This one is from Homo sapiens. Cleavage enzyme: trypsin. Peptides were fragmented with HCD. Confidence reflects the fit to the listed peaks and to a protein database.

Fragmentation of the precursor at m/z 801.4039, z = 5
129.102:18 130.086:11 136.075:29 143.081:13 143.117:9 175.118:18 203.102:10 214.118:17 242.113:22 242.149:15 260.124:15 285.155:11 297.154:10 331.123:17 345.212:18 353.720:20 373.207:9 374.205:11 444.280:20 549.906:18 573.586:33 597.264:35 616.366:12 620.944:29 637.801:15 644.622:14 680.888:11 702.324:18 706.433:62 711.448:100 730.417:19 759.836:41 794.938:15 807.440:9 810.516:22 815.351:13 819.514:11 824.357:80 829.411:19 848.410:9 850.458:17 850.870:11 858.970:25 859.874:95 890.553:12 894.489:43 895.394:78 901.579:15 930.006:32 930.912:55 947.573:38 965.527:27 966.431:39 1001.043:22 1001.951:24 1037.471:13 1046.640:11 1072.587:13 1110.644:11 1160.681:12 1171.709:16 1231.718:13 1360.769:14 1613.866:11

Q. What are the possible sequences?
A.
1. HKELHLEEEEEDEAAAAAAAAAQEVEANVHVPQVVLR	98%

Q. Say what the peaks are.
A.
  175.118 y1
  711.448 y6
  810.516 y7
  947.573 y8
  1046.640 y9
  1160.681 y10
  1231.718 y11
  616.366 y11^2+
  1360.769 y12
  680.888 y12^2+
  730.417 y13^2+
  794.938 y14^2+
  858.970 y15^2+
  894.489 y16^2+
  930.006 y17^2+
  965.527 y18^2+
  1001.043 y19^2+
  637.801 b10^2+
  702.324 b11^2+
  759.836 b12^2+
  824.357 b13^2+
  549.906 b13^3+
  859.874 b14^2+
  573.586 b14^3+
  895.394 b15^2+
  597.264 b15^3+
  930.912 b16^2+
  620.944 b16^3+
  966.431 b17^2+
  644.622 b17^3+
  1001.951 b18^2+
  1037.471 b19^2+
  850.458 y15-NH3^2+
  815.351 b13-H2O^2+
  850.870 b14-H2O^2+
  143.081 AA internal
  214.118 NV internal
  285.155 ANV internal